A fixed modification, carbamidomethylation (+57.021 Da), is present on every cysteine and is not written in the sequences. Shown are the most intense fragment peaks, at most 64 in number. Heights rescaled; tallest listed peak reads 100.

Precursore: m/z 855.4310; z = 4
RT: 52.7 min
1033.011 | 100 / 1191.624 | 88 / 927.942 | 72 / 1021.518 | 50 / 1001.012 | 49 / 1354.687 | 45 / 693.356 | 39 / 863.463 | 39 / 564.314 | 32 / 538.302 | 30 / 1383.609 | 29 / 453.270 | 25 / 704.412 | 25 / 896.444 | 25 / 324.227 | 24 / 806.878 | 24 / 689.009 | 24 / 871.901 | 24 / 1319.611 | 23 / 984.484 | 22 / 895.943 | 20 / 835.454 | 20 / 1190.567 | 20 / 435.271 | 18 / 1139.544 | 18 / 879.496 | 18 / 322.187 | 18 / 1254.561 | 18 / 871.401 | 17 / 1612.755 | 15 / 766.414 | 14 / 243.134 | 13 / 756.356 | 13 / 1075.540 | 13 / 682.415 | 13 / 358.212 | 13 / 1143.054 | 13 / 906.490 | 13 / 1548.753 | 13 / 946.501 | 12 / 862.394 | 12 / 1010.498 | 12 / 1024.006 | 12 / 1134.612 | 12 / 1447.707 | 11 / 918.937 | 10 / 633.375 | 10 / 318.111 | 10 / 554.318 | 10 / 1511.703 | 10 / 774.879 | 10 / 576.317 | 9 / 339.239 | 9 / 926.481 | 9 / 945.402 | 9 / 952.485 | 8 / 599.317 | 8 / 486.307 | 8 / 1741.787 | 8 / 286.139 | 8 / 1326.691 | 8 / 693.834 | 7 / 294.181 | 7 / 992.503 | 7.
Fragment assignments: 322.187 -> y2 | 435.271 -> y3 | 564.314 -> y4 | 693.356 -> y5 | 863.463 -> y7 | 1010.498 -> y8 | 1139.544 -> y9 | 1254.561 -> y10 | 1383.609 -> y11 | 1511.703 -> y12 | 756.356 -> y12^2 | 1612.755 -> y13 | 806.878 -> y13^2 | 1741.787 -> y14 | 871.401 -> y14^2 | 927.942 -> y15^2 | 984.484 -> y16^2 | 1033.011 -> y17^2 | 689.009 -> y17^3 | 1143.054 -> y19^2 | 339.239 -> b3 | 486.307 -> b4 | 633.375 -> b5 | 704.412 -> b6 | 835.454 -> b7 | 906.490 -> b8 | 1021.518 -> b9 | 1191.624 -> b11 | 1354.687 -> b12 | 946.501 -> y8-64 | 1075.540 -> y9-64 | 1190.567 -> y10-64 | 1319.611 -> y11-64 | 1447.707 -> y12-64 | 1548.753 -> y13-64 | 774.879 -> y13-64^2 | 862.394 -> y14-18^2 | 895.943 -> y15-64^2 | 918.937 -> y15-18^2 | 952.485 -> y16-64^2 | 1001.012 -> y17-64^2 | 1024.006 -> y17-18^2 | 1326.691 -> a12 | 243.134 -> int. LE | 286.139 -> int. DLG | 318.111 -> int. MAD | 324.227 -> int. PIL | 358.212 -> int. PIF | 453.270 -> int. PILE | 554.318 -> int. PILET | 576.317 -> int. PIFFA | 682.415 -> int. PILETK | 871.901 -> y14^2 M+1 | 896.444 -> y15-64^2 M+1
Best hit: KPIFFAMADLGYPILETKEDEM(+15.99)GLEEIFR (99%)
Modifications: oxidation on M22 | Calculated monoisotopic mass: 3417.6877 Da | Precursor neutral mass: 3417.695 Da | Residues whose order the peaks leave open: K1-I3, G23-L24, F28-R29

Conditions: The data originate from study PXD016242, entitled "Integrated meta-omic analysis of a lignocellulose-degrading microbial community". Recorded for this sample: organism: SEM1b microbial consortium (Ruminiclostridium thermocellum, Coprothermobacter proteolyticus, Methanothermobacter thermautotrophicus and others); material: cells from culture; medium: spruce cellulose medium; time: 18 h. The digesting enzyme was trypsin. Recorded with HCD fragmentation (instrument: Q Exactive).